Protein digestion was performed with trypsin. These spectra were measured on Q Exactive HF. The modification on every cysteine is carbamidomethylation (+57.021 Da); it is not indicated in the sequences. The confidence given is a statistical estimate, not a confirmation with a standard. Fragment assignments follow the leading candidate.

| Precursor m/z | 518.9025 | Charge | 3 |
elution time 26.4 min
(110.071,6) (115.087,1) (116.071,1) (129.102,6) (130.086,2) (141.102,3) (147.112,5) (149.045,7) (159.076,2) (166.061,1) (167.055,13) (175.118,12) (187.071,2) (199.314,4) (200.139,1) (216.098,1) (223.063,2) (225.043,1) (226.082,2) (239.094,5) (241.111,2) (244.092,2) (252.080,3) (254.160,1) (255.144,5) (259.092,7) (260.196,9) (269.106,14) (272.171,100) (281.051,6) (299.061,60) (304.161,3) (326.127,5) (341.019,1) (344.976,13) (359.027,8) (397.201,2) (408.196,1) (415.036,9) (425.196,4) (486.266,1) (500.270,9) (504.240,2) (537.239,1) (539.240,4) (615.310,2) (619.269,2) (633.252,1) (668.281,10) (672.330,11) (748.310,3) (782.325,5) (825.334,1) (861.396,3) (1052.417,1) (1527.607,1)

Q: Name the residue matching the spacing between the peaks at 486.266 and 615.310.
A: The gap equals 129.044 and corresponds to glutamate (E), which has a residue mass of 129.043.

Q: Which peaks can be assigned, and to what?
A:
y1: 175.118
y2: 272.171
y4: 486.266
y5: 615.310
y6: 672.330
b2: 269.106
b3: 326.127
b4: 425.196
b5: 539.240
b6: 668.281
b7: 782.325
y2-18: 254.160
y2-17: 255.144
b10-17: 1052.417
a2: 241.111
a4: 397.201
int(TG): 159.076
int(GE): 187.071
int(NT): 216.098
int(NE-18): 226.082
int(NE): 244.092
int(HGVN): 408.196
immonium H: 110.071

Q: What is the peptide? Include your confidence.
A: {"MHGVNENTGEVDPR": "firm"}